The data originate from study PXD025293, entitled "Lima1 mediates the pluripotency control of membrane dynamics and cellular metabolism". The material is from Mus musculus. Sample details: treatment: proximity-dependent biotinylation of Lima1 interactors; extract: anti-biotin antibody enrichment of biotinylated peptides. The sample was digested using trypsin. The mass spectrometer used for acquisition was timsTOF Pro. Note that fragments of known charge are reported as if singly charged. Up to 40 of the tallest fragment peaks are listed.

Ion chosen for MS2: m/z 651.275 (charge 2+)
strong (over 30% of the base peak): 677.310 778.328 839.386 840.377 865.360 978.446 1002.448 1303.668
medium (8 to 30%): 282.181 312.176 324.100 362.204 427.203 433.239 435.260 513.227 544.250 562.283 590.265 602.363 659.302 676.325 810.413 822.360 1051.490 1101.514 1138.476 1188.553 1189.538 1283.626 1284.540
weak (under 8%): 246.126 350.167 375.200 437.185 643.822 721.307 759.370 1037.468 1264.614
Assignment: YC(+57.02)LSGMYDHR
Confidence: very high, 99%
Molecular formula: C55H80N16O17S2
Share of listed intensity explained: 31%
Cleavages seen: 8 of 9
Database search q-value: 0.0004
Cleavage: one end was not made by the enzyme
Ions assigned: 312.176 -> y2 | 324.100 -> b2 | 427.203 -> y3 | 437.185 -> b3 | 590.265 -> y4 | 721.307 -> y5 | 778.328 -> y6 | 865.360 -> y7 | 978.446 -> y8 | 1138.476 -> y9